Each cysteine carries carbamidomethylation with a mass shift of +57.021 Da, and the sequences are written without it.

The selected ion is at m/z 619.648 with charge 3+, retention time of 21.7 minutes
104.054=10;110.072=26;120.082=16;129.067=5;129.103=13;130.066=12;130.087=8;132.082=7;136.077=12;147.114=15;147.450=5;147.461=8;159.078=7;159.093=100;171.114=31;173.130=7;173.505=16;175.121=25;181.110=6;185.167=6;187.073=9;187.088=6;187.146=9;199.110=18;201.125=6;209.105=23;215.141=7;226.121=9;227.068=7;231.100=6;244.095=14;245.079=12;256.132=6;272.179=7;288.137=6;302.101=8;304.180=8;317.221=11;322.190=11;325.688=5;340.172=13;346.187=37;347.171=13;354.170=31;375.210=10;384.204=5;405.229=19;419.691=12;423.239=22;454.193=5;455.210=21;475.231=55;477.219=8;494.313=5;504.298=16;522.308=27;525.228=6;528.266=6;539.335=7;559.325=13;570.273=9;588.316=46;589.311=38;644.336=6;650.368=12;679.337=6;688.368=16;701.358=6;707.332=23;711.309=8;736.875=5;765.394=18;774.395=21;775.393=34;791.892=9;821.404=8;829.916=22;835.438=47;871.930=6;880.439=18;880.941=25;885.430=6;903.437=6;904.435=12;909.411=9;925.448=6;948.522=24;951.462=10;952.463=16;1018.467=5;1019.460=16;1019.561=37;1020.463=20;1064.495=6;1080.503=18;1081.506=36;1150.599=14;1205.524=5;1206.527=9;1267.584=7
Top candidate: PTWANHMAIFENQGLK
Assignment confidence: very high
Explained intensity: 41% | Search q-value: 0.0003 | Protein match: Aspartate aminotransferase, cytoplasmic (AAT2, P23542) | Residues: 133-148 | Stretches of unproven order: N12-Q13, G14-L15
Peak labels: 104.054 immonium M, 110.072 immonium H, 120.082 immonium F, 129.103 y1-H2O, 130.087 y1-NH3, 147.114 y1, 159.093 immonium W, 171.114 a2, 199.110 b2, 317.221 y3, 354.170 b6^2, 419.691 b7^2, 454.193 int ANHM, 455.210 b8^2, 559.325 y5, 570.273 b5, 644.336 y11^2, 679.337 a6, 688.368 y6, 701.358 y12^2, 707.332 b6, 736.875 y13^2, 821.404 y14-NH3^2, 829.916 y14^2, 835.438 y7, 871.930 y15-NH3^2, 880.439 y15^2, 880.941 y15^2 13C, 909.411 b8, 948.522 y8, 1019.561 y9, 1150.599 y10

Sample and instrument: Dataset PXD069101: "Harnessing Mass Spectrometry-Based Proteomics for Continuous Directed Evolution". Sampled organism(s): Saccharomyces cerevisiae. The sample: method: nano C18 LC, Orbitrap Fusion DDA, label-free. The proteins had been digested by trypsin. Precursor fragmentation: HCD.